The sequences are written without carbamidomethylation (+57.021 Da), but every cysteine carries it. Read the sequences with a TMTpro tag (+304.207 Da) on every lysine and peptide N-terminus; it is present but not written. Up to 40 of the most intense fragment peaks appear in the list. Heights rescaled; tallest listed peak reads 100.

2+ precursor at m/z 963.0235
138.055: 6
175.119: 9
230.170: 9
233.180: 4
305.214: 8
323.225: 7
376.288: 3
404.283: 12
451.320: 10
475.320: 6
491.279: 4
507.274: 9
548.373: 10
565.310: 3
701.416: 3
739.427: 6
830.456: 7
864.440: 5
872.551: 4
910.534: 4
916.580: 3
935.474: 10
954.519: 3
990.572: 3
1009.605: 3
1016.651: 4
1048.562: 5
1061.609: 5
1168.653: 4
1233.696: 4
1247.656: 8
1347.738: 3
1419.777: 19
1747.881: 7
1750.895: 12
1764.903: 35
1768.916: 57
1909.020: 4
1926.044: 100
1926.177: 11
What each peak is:
175.12 → y1
305.21 → tag ion
507.27 → b2
565.31 → y4
864.44 → b6
935.47 → b7
954.52 → precursor-17^2
990.57 → y8
1048.56 → b8
1061.61 → y9
1233.70 → y11
1247.66 → b10
1347.74 → y12
First choice: SDANTAALQAIIYNR
Probability: 99%
Monoisotopic mass: 1924.0339 Da | Error: -0.7 ppm | Share of listed intensity explained: 17% | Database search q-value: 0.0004 | Observed mass: 1924.032 Da

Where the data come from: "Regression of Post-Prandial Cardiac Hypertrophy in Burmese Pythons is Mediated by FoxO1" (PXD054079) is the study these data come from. Organism of origin: Python bivittatus. Recorded for this sample: material: heart ventricle tissue; mixed: pooled feeding timepoints (TMT multiplex). Digestion was done with trypsin. Data were collected on Q Exactive HF-X. The peak lists were processed by MaxQuant, which moves fragments of known charge to their 1+ m/z.